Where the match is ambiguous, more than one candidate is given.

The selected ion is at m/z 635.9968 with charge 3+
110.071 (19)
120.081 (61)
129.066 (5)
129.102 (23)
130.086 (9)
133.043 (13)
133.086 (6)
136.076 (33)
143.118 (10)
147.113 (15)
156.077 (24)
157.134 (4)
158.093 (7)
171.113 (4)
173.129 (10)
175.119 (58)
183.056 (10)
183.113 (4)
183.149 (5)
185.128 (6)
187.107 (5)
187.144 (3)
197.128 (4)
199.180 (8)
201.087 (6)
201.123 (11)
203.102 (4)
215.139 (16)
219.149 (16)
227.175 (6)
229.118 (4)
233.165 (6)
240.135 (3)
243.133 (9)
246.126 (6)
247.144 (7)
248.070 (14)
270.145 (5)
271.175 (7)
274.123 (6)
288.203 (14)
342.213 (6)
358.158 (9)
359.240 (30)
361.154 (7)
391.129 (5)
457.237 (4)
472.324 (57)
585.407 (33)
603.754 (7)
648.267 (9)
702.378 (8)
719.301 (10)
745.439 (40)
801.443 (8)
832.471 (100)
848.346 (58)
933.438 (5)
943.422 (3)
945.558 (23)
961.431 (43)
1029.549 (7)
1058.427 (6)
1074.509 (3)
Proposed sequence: KEC[+57.0215]TEAELLSC[+57.0215]ILALR
Confidence: 0.99
Modifications: carbamidomethylation on C3 and carbamidomethylation on C11 | Formula: C80H140N22O27S2 | Precursor mass error: -0.7 ppm | Intensity explained: 66% | Order not fixed by the main ion series: K1-E5
Annotated peaks:
* 175.12 = y1
* 288.20 = y2
* 359.24 = y3
* 472.32 = y4
* 585.41 = y5
* 745.44 = y6
* 832.47 = y7
* 945.56 = y8
* 648.27 = b5
* 719.30 = b6
* 848.35 = b7
* 961.43 = b8
* 1074.51 = b9
* 158.09 = y1-NH3
* 271.18 = y2-NH3
* 342.21 = y3-NH3
* 240.14 = b2-H2O
* 943.42 = b8-H2O
* 933.44 = a8
* 157.13 = LA-CO internal
* 173.13 = LS-CO internal
* 183.11 = LS-H2O internal
* 185.13 = LA internal
* 199.18 = LL-CO internal
* 201.09 = EA internal
* 201.12 = LS internal
* 215.14 = EL-CO internal
* 227.18 = LL internal
* 243.13 = EL internal
* 246.13 = C[+57.0215]I-CO internal
* 248.07 = SC[+57.0215] internal
* 274.12 = C[+57.0215]I internal
* 361.15 = LSC[+57.0215] internal
* 391.13 = EC[+57.0215]T internal
* 133.04 = immonium C(cam)

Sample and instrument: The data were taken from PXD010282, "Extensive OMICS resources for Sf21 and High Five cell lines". The study covers Spodoptera frugiperda and Trichoplusia ni. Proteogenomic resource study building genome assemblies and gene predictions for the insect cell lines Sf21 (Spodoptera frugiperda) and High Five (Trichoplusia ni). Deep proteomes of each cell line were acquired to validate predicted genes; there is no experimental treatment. Sample details: strain: Sf21; material: cells; extract: tryptic peptides, high pH reversed-phase prefractionated; method: MaxQuant Andromeda peak list, HCD FTMS. The protease used was trypsin. Fragments with a clear isotope pattern were recalculated as singly charged ions.